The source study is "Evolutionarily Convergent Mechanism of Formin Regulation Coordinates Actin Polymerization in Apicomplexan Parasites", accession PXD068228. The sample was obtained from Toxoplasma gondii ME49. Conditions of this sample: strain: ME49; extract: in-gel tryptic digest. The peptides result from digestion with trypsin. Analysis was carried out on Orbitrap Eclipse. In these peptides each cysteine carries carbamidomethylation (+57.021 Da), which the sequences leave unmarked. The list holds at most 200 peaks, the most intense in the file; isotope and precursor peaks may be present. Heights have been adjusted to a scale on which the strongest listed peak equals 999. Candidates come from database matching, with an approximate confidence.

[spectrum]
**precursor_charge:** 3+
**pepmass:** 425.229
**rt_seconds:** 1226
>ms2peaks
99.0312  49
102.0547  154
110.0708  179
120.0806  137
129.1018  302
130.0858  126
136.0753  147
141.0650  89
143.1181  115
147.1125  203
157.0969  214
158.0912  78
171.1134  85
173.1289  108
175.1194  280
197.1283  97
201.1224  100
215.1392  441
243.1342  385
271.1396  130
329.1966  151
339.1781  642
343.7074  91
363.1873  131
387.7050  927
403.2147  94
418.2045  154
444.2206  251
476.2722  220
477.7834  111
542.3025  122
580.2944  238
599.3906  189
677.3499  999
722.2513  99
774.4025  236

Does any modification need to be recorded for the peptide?
The answer is no.

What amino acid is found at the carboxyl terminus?
Arginine, i.e. R.

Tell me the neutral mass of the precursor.
The value is 1272.665 Da, the product of (m/z − 1.00728) and 3.

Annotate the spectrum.
immonium E at 102.0547, immonium H at 110.0708, internal VA-CO at 143.1181, y1-NH3 at 158.0912, internal VA at 171.1134, y1 at 175.1194, a2 at 215.1392, b2 at 243.1342, y3 at 329.1966, y7++ at 339.1781, y8++ at 387.7050, y6 at 580.2944, y7 at 677.3499, y8 at 774.4025

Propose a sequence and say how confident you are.
1. LEVASPPGGHPGR - 90%